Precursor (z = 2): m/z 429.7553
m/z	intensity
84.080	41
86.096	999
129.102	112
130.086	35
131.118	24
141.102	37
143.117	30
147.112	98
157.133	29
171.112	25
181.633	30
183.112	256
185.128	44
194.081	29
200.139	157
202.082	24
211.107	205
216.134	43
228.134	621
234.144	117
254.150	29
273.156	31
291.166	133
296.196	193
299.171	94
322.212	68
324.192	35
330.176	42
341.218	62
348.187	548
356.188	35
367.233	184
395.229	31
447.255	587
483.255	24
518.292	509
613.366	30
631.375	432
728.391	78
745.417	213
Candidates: {"LNLAVGGSK": "99%"}
Modified residues: none
Chemical formula: C37H67N11O12
Error: -1.2 ppm
Share of listed intensity explained: 86%
Bonds covered: 8 of 8
Neutral mass: 857.496 Da
Specificity: one end was not made by the enzyme
Order taken from the database: none
Fragment assignments:
m/z 147.112: y1
m/z 234.144: y2
m/z 291.166: y3
m/z 348.187: y4
m/z 447.255: y5
m/z 518.292: y6
m/z 631.375: y7
m/z 745.417: y8
m/z 228.134: b2
m/z 341.218: b3
m/z 129.102: y1-H2O
m/z 130.086: y1-NH3
m/z 216.134: y2-H2O
m/z 273.156: y3-H2O
m/z 330.176: y4-H2O
m/z 613.366: y7-H2O
m/z 728.391: y8-NH3
m/z 211.107: b2-NH3
m/z 324.192: b3-NH3
m/z 395.229: b4-NH3
m/z 200.139: a2
m/z 143.117: int AV-CO
m/z 157.133: int LA-CO
m/z 171.112: int AV
m/z 185.128: int LA
m/z 202.082: int GGS
m/z 299.171: int NLA
m/z 84.080: imm. K-NH3
m/z 86.096: imm. L/I

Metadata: Species sampled: Arabidopsis thaliana. Sample details: genotype: DCS1 overexpression (YFP tag); treatment: immunoprecipitation bait DCS1 (YFP tag). The proteins had been digested by trypsin. Spectra were recorded on Orbitrap Fusion using HCD fragmentation.